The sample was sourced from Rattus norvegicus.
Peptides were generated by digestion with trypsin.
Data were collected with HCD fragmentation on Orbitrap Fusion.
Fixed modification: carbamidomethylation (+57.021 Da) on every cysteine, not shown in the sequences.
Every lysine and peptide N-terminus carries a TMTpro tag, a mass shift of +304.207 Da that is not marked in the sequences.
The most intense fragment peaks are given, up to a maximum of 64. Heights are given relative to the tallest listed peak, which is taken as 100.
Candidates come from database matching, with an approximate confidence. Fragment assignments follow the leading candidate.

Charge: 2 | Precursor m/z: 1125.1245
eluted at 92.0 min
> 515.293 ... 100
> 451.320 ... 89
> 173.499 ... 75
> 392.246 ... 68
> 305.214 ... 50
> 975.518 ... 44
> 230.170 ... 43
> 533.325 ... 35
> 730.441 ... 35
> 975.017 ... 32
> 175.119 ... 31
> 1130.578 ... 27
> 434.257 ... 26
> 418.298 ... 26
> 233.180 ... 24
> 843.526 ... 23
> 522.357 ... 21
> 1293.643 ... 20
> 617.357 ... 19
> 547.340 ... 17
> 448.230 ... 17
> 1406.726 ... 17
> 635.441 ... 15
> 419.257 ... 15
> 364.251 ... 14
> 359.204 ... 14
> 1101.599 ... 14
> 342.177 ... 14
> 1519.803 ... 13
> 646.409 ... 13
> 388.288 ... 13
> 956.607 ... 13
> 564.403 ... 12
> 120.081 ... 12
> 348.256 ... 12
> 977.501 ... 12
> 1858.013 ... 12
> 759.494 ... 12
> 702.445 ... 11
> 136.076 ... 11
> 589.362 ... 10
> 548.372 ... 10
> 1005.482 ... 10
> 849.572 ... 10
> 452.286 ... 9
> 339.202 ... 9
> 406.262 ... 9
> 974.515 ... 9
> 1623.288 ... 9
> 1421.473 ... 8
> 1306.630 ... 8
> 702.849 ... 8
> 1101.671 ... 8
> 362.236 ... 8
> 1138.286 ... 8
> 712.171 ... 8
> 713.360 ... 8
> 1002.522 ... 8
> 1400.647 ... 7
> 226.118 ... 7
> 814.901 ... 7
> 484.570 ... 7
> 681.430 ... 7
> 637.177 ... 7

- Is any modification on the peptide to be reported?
  No, there is none to report.

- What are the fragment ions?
  136.076 [Y immonium], 175.119 [y1], 305.214 [tag ion], 339.202 [internal-PQL], 342.177 [y3-NH3], 359.204 [y3], 364.251 [a1], 392.246 [b1], 452.286 [internal-PQLL], 515.293 [y5], 589.362 [a3], 617.357 [b3], 702.445 [a4], 730.441 [b4], 843.526 [b5], 956.607 [b6], 1002.522 [y10], 1101.671 [b7-H2O], 1130.578 [y12], 1293.643 [y13], 1406.726 [y14], 1519.803 [y15], 1858.013 [y18]

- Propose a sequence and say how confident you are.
  SPQLLIYGATSLADGVPSR - very high, 99%

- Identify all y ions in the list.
  y1, y3, y5, y10, y12, y13, y14, y15 and y18.